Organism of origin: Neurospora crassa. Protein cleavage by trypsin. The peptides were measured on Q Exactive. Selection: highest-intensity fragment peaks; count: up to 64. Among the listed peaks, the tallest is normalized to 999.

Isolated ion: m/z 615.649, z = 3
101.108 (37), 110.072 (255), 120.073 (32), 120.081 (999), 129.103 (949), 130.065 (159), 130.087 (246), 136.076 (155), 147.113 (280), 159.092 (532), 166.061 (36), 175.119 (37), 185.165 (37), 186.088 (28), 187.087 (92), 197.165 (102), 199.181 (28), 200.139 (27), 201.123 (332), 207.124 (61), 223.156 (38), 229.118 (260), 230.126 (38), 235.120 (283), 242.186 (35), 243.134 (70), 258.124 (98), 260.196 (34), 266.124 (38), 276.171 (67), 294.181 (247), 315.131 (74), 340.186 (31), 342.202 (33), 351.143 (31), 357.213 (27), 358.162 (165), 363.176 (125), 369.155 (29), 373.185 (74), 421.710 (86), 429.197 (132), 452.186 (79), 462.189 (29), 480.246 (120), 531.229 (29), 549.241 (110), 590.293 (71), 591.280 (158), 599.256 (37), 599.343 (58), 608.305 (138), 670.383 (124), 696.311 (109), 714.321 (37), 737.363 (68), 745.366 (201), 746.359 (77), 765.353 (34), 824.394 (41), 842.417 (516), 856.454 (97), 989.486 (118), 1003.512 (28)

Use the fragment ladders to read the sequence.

At charge 3+, a precursor m/z of 615.649 gives a neutral mass of 1843.925 Da.

Starting from water plus a proton (19.018), the y series reads from the C-terminus:
y1 147.113: +128.095 = K
y2 294.181: +147.068 = F
y(n) 480.246: +186.065 = a gap, perhaps W, or A + D, or E + G
y(n) 608.305: +128.059 = Q
y(n) 745.366: +137.061 = H
y(n) 842.417: +97.051 = P
y(n) 989.486: +147.069 = F
Mass difference, last y ion to MH+: 855.45 = unidentified residues

b series, reading in from the N-terminus, initial value a proton (1.007):
b2 242.186: +241.179 = a gap, perhaps K + L/I
b3 357.213: +115.027 = D
b5 599.343: +242.130 = a gap, perhaps E + L/I, or K + N
b6 670.383: +71.040 = A
b7 856.454: +186.071 = W
b8 1003.512: +147.058 = F

Together the steps give [241.179]D[242.130]AWFPHQ[186.065]FK, with each open stretch written as its mass.

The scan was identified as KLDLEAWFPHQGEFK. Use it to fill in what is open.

Gap 241.179 -> KL (241.179)
Gap 242.130 -> LE (242.127)
Gap 186.065 -> GE (186.064)
The whole peptide comes to 1843.926 Da, against 1843.925 measured.

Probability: 99%
Explained peaks: 147.113 y1 +K; 294.181 y2 +F; 480.246 y4 +GE; 608.305 y5 +Q; 745.366 y6 +H; 373.185 y6^2; 842.417 y7 +P; 421.710 y7^2; 989.486 y8 +F; 242.186 b2 +KL; 357.213 b3 +D; 599.343 b5 +LE; 670.383 b6 +A; 856.454 b7 +W; 1003.512 b8 +F; 129.103 y1-H2O; 130.087 y1-NH3; 276.171 y2-H2O; 590.293 y5-H2O; 591.280 y5-NH3; 340.186 b3-NH3; 101.108 a1; 186.088 internal QG; 201.123 internal LD-CO; 207.124 internal PH-CO; 229.118 internal LD; 235.120 internal PH; 243.134 internal LE; 258.124 internal AW; 266.124 internal HQ; 315.131 internal QGE; 342.202 internal LDL; 358.162 internal DLE; 363.176 internal PHQ; 429.197 internal DLEA; 452.186 internal HQGE; 549.241 internal PHQGE; 696.311 internal PHQGEF; 110.072 imm(H); 120.081 imm(F); 159.092 imm(W)